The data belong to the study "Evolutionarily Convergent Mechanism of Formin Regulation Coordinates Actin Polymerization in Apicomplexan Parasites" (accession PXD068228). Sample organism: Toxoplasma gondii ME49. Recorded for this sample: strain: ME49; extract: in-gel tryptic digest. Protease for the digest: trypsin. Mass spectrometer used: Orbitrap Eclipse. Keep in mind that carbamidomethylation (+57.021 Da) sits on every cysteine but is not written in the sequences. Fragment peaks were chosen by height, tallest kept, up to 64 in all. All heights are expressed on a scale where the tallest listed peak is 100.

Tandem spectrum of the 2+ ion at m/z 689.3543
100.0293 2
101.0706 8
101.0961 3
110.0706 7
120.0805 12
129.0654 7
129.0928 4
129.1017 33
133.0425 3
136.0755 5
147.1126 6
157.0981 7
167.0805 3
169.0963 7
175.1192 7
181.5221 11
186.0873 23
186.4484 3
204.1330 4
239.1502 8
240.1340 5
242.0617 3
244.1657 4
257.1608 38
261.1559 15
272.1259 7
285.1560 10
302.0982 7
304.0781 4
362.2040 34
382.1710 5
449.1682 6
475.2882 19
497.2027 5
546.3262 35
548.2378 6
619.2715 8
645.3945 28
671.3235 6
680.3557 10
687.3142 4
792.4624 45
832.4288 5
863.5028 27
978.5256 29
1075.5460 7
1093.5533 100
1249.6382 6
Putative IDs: {"GAGVDDAFVALTGGK": "confident, 99%"}
Modified residues: none
Protein: Nucleoporin FG repeat region protein (TGME49_313430, S8EXW7)
Location: 3109-3123
Species: Toxoplasma gondii
Stretches of unproven order: G1-A2
Interpreted peaks:
y1	147.1126
y2	204.1330
y3	261.1559
y4	362.2040
y5	475.2882
y6	546.3262
y7	645.3945
y8	792.4624
y9	863.5028
y10	978.5256
y11	1093.5533
y13	1249.6382
b2	129.0654
b3	186.0873
b4	285.1560
y1-H2O	129.1017
y11-H2O	1075.5460
b5-H2O	382.1710
b6-H2O	497.2027
a2	101.0706
a4	257.1608
precursor-H2O++	680.3557
int(GV)	157.0981
int(GVD)	272.1259
int(DDA)	302.0982
int(DDAF)	449.1682
imm. F	120.0805